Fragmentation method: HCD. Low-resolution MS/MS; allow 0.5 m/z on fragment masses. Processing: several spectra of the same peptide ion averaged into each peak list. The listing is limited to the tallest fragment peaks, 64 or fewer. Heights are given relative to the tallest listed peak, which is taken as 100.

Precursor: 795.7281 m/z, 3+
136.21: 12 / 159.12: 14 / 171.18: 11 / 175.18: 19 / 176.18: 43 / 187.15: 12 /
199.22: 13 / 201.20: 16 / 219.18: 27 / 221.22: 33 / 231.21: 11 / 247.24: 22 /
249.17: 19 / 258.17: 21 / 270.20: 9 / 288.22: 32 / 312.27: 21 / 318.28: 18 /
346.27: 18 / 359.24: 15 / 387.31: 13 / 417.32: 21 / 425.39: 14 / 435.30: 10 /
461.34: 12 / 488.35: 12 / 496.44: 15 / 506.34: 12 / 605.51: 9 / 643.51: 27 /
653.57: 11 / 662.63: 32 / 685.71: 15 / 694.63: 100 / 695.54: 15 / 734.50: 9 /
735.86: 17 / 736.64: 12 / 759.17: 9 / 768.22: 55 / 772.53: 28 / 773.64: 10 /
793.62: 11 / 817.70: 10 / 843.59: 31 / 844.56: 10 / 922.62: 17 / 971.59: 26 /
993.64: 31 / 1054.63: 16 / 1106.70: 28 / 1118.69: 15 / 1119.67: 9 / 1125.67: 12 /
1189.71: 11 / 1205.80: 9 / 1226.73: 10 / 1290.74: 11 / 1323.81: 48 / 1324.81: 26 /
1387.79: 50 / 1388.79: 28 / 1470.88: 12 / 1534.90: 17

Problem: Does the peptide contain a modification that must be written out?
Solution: Yes, the peptide carries oxidation on M13.

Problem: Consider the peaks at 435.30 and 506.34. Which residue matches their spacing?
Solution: A gap of 71.04 fits alanine (A), residue mass 71.04.

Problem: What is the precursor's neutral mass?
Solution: By the relation M = (m/z − 1.00728) × 3, M is 2384.162 Da.

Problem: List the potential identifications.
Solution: FTGEAFVVFPTAM(ox)QAEFALHR, probability 0.99

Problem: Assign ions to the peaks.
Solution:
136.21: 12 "n/a" / 159.12: 14 "n/a" / 171.18: 11 "n/a" / 175.18: 19 "y1" / 176.18: 43 "n/a" / 187.15: 12 "n/a" /
199.22: 13 "n/a" / 201.20: 16 "n/a" / 219.18: 27 "n/a" / 221.22: 33 "a2" / 231.21: 11 "b2-H2O" / 247.24: 22 "n/a" /
249.17: 19 "b2" / 258.17: 21 "n/a" / 270.20: 9 "n/a" / 288.22: 32 "b3-H2O" / 312.27: 21 "y2" / 318.28: 18 "n/a" /
346.27: 18 "n/a" / 359.24: 15 "n/a" / 387.31: 13 "n/a" / 417.32: 21 "n/a" / 425.39: 14 "y3" / 435.30: 10 "b4" /
461.34: 12 "n/a" / 488.35: 12 "b5-H2O" / 496.44: 15 "y4" / 506.34: 12 "b5" / 605.51: 9 "n/a" / 643.51: 27 "y5" /
653.57: 11 "n/a" / 662.63: 32 "n/a" / 685.71: 15 "n/a" / 694.63: 100 "y12++" / 695.54: 15 "n/a" / 734.50: 9 "b7-H2O" /
735.86: 17 "n/a" / 736.64: 12 "n/a" / 759.17: 9 "n/a" / 768.22: 55 "y13++" / 772.53: 28 "y6" / 773.64: 10 "y6 isotope" /
793.62: 11 "n/a" / 817.70: 10 "y14++" / 843.59: 31 "y7" / 844.56: 10 "y7 isotope" / 922.62: 17 "n/a" / 971.59: 26 "y8" /
993.64: 31 "n/a" / 1054.63: 16 "n/a" / 1106.70: 28 "n/a" / 1118.69: 15 "y9" / 1119.67: 9 "n/a" / 1125.67: 12 "n/a" /
1189.71: 11 "y10" / 1205.80: 9 "n/a" / 1226.73: 10 "n/a" / 1290.74: 11 "y11" / 1323.81: 48 "n/a" / 1324.81: 26 "n/a" /
1387.79: 50 "y12" / 1388.79: 28 "y12 isotope" / 1470.88: 12 "n/a" / 1534.90: 17 "y13"

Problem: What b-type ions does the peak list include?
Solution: b2, b4 and b5.

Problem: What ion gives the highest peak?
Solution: Assignment for m/z 694.63: y12++, i.e. the last 12 residues (PTAMQAEFALHR), charge 2+.

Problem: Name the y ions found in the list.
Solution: y1, y2, y3, y4, y5, y6, y7, y8, y9, y10, y11, y12, y13 and y14.